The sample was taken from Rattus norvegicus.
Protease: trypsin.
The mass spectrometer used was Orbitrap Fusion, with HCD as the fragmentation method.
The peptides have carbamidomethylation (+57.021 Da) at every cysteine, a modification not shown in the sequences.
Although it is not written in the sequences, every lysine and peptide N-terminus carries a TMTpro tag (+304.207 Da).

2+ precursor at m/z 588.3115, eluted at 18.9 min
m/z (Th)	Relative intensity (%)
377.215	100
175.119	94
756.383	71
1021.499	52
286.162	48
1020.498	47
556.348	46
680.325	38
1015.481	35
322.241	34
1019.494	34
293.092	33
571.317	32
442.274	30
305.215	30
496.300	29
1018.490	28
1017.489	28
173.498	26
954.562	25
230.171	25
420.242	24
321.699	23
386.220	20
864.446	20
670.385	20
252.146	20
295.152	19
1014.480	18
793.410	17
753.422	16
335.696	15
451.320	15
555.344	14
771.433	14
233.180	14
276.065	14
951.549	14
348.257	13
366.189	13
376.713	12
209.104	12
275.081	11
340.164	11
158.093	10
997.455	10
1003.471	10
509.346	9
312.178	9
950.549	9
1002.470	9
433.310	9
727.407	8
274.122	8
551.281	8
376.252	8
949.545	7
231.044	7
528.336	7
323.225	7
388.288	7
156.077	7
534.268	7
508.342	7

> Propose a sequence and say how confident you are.
DMELAHR (prob. 0.99)

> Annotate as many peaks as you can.
ion	m/z
y1-NH3	158.093
y1	175.119
y2-NH3	295.152
cleaved tag	305.215
y2	312.178
y3-NH3	366.189
b1	420.242
y4	496.300
b2	551.281
b3	680.325
y6	756.383
b4	793.410
b5	864.446

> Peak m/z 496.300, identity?
The ion y4 gives the peak at m/z 496.300; it corresponds to the last 4 residues (LAHR), charge 1+.